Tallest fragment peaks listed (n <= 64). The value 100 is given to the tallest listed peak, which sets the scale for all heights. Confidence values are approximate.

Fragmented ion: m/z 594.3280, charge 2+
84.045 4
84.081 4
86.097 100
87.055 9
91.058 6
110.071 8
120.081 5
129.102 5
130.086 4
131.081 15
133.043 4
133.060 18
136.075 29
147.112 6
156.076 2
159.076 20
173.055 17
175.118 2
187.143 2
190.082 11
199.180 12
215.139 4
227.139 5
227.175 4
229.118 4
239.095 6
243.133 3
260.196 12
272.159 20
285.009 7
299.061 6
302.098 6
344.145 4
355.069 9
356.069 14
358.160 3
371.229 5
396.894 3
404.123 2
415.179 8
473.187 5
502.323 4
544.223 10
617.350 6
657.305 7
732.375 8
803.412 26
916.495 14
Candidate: SALLADDLEIK (high)
Modified residues: none | Molecular formula: C52H90N12O19 | Precursor error: -2.6 ppm | Backbone bonds with an ion: 8 of 10 | Source protein: EVI2B protein (EVI2B, A5PKF3) | Order taken from the database: S1-A2, L8-E9
What each peak is: imm(E-H2O) = 84.045; imm(K-NH3) = 84.081; imm(L/I) = 86.097; y_1-H2O = 129.102; y_1-NH3 = 130.086; a_2 = 131.081; y_1 = 147.112; b_2 = 159.076; internal LL-CO = 199.180; internal LE-CO = 215.139; internal LL = 227.175; internal DL = 229.118; internal LE = 243.133; y_2 = 260.196; b_3 = 272.159; internal ADD = 302.098; internal DDL = 344.145; internal DLE = 358.160; y_3-H2O = 371.229; internal LADD = 415.179; internal DDLE = 473.187; y_4 = 502.323; y_5 = 617.350; y_6 = 732.375; y_7 = 803.412; y_8 = 916.495

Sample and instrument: The biological material was derived from Bos taurus. Experimental condition: strain: TBL20 (BL20 infected with Theileria annulata Hissar); material: extracellular vesicles from culture supernatant; treatment: Theileria annulata infection; time: 12 hours conditioning; medium: RPMI with 20% EV-depleted fetal calf serum; extract: ultracentrifugation EV pellet, tryptic digest. Protein cleavage by trypsin. The experiment used Q Exactive as its mass spectrometer.